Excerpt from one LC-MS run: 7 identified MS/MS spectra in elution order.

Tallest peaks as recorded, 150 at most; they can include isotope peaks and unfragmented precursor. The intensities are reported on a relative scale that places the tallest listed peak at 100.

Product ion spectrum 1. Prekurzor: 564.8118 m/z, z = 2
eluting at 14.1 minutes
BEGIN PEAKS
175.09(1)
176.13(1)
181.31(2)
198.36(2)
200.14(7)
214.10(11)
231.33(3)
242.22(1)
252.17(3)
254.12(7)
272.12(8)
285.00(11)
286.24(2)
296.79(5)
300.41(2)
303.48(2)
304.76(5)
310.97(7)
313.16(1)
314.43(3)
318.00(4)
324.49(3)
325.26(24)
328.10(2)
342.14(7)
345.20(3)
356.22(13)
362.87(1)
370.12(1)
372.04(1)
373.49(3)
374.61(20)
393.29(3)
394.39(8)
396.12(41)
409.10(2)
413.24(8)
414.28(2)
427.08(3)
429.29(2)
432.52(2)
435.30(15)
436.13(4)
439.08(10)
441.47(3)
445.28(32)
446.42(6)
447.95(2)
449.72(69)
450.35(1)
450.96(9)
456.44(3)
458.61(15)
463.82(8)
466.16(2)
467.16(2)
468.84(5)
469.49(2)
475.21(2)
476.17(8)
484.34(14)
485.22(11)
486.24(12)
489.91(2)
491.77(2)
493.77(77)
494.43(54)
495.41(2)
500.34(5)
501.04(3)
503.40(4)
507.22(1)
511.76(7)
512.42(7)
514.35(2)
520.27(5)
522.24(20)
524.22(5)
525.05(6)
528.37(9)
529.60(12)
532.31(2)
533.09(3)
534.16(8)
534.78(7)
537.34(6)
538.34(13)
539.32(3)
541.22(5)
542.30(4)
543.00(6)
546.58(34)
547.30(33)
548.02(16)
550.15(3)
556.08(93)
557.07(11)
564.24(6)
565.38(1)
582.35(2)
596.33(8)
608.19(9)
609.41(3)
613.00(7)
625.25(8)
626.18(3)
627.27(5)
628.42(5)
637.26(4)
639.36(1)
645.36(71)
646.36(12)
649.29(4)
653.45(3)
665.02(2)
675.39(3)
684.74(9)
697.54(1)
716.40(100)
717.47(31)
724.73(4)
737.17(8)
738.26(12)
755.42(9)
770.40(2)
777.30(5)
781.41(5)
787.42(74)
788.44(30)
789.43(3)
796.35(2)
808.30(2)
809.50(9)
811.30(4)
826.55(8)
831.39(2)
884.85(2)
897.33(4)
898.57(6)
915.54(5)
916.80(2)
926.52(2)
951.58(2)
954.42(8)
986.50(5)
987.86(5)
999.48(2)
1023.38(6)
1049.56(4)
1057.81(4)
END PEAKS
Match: AAAQAAAEAAKR
P(correct): 0.99
Precursor error: +3.8 ppm | Backbone bonds with an ion: 9 of 11 | Protein match: Nuclear migration protein nudC (Tb07.5F10.150, Q57UQ9) | Species: Trypanosoma brucei
Marked peaks: y7 716.40, p-H2O 2+ 556.08, y10 2+ 493.77, y8 787.42, y6 645.36, b5-NH3 396.12, y4 445.28, y7 isotope 717.47, y8 isotope 788.44, b4-NH3 325.26, b6 484.34, b7-NH3 538.34, y3-H2O 356.22, y6 isotope 646.36, b9-NH3 738.26, b3 214.10, b9 755.42, b10 826.55, y8 2+ 394.39, b5 413.24, b11 954.42, b4 342.14, y4 isotope 446.42, b7-H2O 537.34, y9 915.54, y10 986.50, b7-NH3 isotope 539.32, b5 isotope 414.28

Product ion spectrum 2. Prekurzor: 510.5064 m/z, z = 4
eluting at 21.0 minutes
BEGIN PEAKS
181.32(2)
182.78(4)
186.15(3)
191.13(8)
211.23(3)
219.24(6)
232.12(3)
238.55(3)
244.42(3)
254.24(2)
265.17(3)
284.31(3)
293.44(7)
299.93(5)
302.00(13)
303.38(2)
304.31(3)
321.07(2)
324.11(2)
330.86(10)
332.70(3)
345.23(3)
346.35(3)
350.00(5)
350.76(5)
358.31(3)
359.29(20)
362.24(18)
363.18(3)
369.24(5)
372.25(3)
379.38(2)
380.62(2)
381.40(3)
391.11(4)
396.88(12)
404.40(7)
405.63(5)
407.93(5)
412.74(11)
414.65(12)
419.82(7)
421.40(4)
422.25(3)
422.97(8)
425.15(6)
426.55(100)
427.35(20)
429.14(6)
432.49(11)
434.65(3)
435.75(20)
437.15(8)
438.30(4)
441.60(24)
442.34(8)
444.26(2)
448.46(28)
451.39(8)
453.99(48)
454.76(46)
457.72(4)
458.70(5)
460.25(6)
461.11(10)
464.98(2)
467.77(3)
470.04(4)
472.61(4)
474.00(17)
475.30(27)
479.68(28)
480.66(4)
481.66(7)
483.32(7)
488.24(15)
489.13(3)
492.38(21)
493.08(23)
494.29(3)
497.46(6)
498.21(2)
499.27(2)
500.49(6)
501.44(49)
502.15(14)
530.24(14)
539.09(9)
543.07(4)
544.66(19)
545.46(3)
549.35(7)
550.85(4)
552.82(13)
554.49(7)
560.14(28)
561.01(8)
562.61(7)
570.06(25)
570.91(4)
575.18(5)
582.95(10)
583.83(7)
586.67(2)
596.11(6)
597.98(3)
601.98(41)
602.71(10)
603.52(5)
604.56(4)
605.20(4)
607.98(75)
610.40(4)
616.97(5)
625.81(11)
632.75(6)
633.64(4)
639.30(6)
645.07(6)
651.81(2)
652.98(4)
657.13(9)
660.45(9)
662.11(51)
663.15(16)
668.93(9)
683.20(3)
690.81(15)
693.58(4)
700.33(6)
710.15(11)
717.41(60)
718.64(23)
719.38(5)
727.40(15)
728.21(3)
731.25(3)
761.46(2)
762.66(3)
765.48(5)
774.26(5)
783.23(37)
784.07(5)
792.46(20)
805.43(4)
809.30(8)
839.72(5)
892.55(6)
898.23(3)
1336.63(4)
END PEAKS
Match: AFGDRDYKANPSGGQLSQK
P(correct): 0.99
Precursor error: +4.7 ppm | Backbone bonds with an ion: 9 of 18 | Protein match: Protein phosphatase 2C, putative (Tb11.03.0390, Q387H4) | Species: Trypanosoma brucei
Marked peaks: y12 2+ or y17 3+ 607.98, y7 717.41, b12 2+ or b6 662.11, b15 2+ 783.23, b16 3+ 560.14, b14 3+ 479.68, y4 475.30, b10 2+ 570.06, y7 2+ 359.29, y3 362.24, b13 2+ 690.81, b5-NH3 530.24, b11 3+ 412.74, y6 2+ 330.86, y6 660.45, y9 2+ 451.39, a2 191.13, b2 219.24, b4 391.11, y3 isotope 363.18

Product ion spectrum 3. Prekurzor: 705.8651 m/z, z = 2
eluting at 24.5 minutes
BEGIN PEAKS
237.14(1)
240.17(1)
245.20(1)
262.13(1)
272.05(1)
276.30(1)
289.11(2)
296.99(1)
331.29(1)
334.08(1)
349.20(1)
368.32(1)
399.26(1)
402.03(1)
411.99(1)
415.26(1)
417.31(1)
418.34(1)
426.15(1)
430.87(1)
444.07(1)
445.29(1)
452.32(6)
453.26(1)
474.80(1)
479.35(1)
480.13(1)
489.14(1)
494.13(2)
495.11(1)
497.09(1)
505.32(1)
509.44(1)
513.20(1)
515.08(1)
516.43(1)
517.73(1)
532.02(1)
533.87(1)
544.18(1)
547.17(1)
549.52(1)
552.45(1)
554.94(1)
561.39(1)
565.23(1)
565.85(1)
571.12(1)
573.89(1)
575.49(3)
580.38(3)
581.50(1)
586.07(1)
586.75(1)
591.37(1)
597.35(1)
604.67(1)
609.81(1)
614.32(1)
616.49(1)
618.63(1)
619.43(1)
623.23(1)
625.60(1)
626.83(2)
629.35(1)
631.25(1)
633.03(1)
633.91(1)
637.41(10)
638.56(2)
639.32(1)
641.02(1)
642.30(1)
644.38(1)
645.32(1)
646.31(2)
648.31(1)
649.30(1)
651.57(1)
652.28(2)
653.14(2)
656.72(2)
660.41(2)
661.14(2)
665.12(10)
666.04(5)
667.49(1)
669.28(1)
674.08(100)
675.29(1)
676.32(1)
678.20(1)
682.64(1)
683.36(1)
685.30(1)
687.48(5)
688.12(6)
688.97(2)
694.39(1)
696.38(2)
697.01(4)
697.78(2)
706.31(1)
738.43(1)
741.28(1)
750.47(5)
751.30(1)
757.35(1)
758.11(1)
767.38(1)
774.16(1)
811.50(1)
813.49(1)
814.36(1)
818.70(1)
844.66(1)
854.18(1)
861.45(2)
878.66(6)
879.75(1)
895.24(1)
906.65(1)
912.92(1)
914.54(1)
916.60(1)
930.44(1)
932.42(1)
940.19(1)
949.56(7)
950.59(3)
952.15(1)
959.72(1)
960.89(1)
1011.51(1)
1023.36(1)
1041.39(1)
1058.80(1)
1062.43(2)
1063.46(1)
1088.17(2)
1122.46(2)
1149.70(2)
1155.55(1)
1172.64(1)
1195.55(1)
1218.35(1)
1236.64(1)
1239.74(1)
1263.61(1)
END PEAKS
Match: M(+15.99)NSLAQLGKYNR
P(correct): 0.99
Precursor error: +5.0 ppm | Backbone bonds with an ion: 7 of 11 | Protein match: Fructose-bisphosphate aldolase, glycosomal (ALD, P07752) | Species: Trypanosoma brucei
Marked peaks: y5 637.41, y8 949.56, y7 878.66, y3 452.32, y6 750.47, p-H2O 2+ 697.01, y8 isotope 950.59, y4 580.38, y10 2+ 575.49, y5 isotope 638.56, y6 isotope 751.30, y3 isotope 453.26, y7 isotope 879.75, y4 isotope 581.50

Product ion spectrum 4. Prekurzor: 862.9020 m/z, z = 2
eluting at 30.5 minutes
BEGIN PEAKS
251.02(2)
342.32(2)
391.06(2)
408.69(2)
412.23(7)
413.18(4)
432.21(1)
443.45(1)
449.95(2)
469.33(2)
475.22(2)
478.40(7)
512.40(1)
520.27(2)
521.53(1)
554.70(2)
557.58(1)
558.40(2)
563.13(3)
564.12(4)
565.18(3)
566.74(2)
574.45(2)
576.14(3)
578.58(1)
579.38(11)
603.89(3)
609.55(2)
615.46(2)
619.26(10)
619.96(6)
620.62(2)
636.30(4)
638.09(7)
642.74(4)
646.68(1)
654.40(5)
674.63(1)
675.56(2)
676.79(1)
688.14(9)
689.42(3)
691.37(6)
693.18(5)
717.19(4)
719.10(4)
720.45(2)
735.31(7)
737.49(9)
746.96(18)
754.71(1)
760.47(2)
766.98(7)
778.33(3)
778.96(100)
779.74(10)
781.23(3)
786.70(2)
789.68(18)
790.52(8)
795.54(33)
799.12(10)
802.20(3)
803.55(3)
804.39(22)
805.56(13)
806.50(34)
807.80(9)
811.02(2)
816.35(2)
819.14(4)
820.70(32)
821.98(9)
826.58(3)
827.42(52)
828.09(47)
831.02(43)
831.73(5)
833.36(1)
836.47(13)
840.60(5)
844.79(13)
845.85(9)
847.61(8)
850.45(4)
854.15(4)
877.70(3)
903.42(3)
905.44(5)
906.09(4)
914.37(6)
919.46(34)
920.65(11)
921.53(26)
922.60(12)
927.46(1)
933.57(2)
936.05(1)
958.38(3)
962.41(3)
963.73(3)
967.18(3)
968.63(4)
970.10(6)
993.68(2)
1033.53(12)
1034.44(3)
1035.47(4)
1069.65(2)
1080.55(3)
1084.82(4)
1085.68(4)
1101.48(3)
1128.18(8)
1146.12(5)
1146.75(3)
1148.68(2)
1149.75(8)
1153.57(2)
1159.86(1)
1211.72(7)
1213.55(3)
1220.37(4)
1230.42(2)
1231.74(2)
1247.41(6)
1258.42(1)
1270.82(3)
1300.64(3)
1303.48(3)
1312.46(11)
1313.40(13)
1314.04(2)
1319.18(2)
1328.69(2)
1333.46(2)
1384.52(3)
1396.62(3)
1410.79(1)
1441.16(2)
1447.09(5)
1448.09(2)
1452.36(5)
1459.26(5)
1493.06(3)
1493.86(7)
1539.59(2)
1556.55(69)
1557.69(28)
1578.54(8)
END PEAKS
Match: APPM(+15.99)YDDVQLTAEMK
P(correct): 0.99
Precursor error: +5.6 ppm | Backbone bonds with an ion: 11 of 14 | Protein match: La protein (Tb10.70.5360, Q38C07) | Species: Trypanosoma brucei
Marked peaks: y13 2+ 778.96, y13 1556.55, y14 2+ 827.42, b7 806.50, y8 919.46, y7 820.70, y13 isotope 1557.69, b9 1033.53, y8 isotope 920.65, y5 579.38, y11 1312.46, b14 1578.54, y10 1149.75, y4 478.40, b6 691.37, b8 905.44, y7-NH3 803.55, b10 1146.75, b12-H2O 1300.64, b9 isotope 1034.44

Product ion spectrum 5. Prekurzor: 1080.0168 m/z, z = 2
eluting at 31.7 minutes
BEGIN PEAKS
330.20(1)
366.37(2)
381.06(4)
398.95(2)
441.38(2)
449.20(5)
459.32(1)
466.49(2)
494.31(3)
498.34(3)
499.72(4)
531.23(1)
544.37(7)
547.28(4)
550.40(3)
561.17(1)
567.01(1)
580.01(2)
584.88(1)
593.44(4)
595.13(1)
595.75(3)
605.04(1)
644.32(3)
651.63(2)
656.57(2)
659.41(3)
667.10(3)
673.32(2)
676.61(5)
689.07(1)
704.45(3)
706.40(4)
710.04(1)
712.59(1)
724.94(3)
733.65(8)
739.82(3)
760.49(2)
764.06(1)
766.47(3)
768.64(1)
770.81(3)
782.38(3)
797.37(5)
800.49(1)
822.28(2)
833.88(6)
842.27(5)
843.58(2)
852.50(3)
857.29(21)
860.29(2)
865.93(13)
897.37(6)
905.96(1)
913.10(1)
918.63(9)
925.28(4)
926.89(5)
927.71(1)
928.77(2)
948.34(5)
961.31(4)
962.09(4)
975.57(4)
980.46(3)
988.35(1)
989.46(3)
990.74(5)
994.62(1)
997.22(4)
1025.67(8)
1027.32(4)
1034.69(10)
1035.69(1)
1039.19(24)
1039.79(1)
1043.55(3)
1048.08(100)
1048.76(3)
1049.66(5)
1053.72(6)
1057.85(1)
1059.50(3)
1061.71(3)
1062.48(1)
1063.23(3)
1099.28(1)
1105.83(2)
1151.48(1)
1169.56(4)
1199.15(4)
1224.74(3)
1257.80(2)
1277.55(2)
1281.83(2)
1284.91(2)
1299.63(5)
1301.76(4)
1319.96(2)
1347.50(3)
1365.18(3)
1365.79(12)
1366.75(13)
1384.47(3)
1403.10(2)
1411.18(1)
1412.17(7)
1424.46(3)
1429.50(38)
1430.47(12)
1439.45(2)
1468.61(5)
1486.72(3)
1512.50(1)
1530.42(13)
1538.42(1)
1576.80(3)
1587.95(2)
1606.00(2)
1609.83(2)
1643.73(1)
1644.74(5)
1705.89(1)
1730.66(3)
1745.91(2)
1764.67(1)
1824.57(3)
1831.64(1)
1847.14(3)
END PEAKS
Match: VTLDSITPYAHTGM(+15.99)TTFC(+57.02)K
P(correct): 0.99
Precursor error: +5.4 ppm | Backbone bonds with an ion: 6 of 18 | Protein match: Glyceraldehyde-3-phosphate dehydrogenase, putative (Tb09.211.1370, Q38E18) | Species: Trypanosoma brucei
Marked peaks: y12 1429.50, y15-H2O 2+ or y15-NH3 2+ 857.29, y15 2+ 865.93, y13 1530.42, y12 isotope 1430.47, b12 1299.63, y7-H2O 842.27, y10 1169.56, y8 961.31, y15 1730.66, b5-H2O 498.34, b10-H2O 1043.55

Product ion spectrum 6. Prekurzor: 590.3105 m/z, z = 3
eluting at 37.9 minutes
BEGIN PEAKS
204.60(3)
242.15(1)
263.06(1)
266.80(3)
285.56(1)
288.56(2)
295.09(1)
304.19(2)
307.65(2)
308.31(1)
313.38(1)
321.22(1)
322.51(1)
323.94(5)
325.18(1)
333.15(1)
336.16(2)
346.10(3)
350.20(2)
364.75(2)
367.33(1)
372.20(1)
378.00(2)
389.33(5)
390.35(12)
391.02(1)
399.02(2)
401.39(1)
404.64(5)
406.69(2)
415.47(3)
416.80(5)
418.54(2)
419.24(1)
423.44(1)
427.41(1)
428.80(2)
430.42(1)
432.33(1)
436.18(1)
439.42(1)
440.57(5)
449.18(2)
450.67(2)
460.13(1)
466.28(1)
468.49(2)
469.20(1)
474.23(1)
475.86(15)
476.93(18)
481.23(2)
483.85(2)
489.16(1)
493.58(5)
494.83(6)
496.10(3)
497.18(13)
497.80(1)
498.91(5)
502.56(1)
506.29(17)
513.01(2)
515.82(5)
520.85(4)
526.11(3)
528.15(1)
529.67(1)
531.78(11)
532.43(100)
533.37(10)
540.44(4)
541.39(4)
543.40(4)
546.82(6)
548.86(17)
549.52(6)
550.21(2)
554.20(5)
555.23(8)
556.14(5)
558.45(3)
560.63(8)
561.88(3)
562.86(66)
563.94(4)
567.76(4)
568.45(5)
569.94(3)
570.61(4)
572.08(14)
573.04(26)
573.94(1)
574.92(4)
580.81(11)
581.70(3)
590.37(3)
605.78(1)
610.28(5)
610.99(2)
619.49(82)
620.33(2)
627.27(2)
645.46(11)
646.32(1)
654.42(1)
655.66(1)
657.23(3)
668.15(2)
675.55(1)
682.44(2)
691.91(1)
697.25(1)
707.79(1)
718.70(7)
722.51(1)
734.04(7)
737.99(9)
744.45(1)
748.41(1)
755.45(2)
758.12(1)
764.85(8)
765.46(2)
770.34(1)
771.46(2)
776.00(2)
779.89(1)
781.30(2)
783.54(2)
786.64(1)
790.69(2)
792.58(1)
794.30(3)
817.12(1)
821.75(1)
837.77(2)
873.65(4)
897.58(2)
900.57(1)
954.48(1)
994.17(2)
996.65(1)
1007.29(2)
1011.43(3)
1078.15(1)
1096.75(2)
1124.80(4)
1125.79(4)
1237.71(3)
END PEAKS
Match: LQADHALM(+15.99)DLIPM(+15.99)LR
P(correct): 0.95
Precursor error: +4.8 ppm | Backbone bonds with an ion: 3 of 14
Marked peaks: y4 532.43, b11 2+ 619.49, b10 2+ 562.86, b9 2+ 506.29, b9-H2O 2+ 497.18, y5 645.46, y4 isotope 533.37, b11 1237.71, b9 1011.43, y5 isotope 646.32

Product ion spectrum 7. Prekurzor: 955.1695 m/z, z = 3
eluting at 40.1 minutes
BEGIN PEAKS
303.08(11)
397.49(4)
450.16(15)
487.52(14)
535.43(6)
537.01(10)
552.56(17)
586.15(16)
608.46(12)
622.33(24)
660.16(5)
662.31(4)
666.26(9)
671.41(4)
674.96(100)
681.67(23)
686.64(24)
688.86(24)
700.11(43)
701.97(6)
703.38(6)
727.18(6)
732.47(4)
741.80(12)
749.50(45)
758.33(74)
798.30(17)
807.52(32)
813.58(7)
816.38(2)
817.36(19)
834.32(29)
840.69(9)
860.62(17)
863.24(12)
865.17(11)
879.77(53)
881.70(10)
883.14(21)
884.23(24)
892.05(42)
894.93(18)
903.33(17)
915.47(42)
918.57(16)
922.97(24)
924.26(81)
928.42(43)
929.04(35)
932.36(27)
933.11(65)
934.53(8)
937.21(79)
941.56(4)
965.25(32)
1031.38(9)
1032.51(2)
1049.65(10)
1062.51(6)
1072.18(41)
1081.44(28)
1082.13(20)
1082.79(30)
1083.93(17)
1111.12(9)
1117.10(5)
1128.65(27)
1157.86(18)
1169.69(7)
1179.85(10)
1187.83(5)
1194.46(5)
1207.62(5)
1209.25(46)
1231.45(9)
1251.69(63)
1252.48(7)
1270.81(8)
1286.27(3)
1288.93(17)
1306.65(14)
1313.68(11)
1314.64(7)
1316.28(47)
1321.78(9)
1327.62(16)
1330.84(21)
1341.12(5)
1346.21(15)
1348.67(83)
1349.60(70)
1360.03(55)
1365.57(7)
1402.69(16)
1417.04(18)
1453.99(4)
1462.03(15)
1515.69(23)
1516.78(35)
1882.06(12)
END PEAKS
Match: LNPDLFSKLGTDTIPGIVIM(+15.99)NGTSESK
P(correct): 0.90
Precursor error: +6.3 ppm | Backbone bonds with an ion: 12 of 26 | Protein match: Nucleoside hydrolase, putative (Tb07.26A24.720, Q57X73) | Species: Trypanosoma brucei
Marked peaks: y13 2+ 674.96, y13 1348.67, b14 2+ 758.33, y13 isotope 1349.60, y12 1251.69, y25 3+ 879.77, b14-H2O 2+ 749.50, b6 700.11, b8 915.47, b17 2+ 892.05, y21 2+ 1082.79, y10 1081.44, b21 2+ 1128.65, b14 1515.69, b17-H2O 2+ 883.14, b13 1402.69, y18 2+ 918.57, y4 450.16, b25-H2O 2+ 1306.65, b18 1882.06, y6 608.46, b11-NH3 1169.69, b13 2+ 701.97, b5-H2O 535.43, b20-H2O 2+ 1062.51, b23 2+ 1207.62, y11 1194.46, b18 2+ 941.56

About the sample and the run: Taxonomy: Trypanosoma brucei. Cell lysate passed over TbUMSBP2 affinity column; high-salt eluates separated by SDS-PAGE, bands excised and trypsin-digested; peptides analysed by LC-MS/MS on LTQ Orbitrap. The protease used was trypsin. The spectra come from LTQ Orbitrap, and fragmentation was by CID. Fragment tolerance: 0.5 m/z.